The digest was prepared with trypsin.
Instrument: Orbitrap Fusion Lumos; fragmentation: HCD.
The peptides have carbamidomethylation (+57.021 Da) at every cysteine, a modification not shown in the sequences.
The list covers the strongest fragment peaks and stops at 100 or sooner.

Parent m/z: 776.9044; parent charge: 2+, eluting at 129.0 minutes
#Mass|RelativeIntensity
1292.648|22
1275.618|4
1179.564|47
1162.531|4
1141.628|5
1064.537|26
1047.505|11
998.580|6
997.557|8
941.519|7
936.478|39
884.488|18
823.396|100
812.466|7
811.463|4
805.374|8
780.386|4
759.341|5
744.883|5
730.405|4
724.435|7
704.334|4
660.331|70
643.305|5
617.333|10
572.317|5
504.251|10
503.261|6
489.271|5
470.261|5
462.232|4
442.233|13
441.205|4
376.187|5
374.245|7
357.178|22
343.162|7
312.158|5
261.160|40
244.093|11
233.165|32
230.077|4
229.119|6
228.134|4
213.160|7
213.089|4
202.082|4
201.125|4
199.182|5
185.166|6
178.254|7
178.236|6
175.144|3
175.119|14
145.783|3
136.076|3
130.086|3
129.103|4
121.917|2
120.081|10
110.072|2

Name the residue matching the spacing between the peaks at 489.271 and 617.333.
Delta = 128.062; match: glutamine (Q) (residue mass 128.059).

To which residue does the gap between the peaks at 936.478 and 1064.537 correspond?
The two peaks differ by 128.059; this matches glutamine (Q), residue mass 128.059.

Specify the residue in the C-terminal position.
The residue is arginine (R).

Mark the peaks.
175.12 → y1 +R
462.23 → y4 +ATD
660.33 → y6 +PT
823.40 → y7 +Y
936.48 → y8 +I
1064.54 → y9 +Q
1179.56 → y10 +D
1292.65 → y11 +I
261.16 → b2 +LF
374.25 → b3 +I
489.27 → b4 +D
617.33 → b5 +Q
643.31 → y6-NH3
1047.51 → y9-NH3
1162.53 → y10-NH3
1275.62 → y11-NH3
233.17 → a2
201.13 → internal ID-CO
229.12 → internal ID
244.09 → internal DQ
357.18 → internal IDQ
376.19 → internal FID
470.26 → internal IDQI
120.08 → imm(F)
136.08 → imm(Y)

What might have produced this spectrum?
LFIDQIYPTATDR
Probability correct: 0.99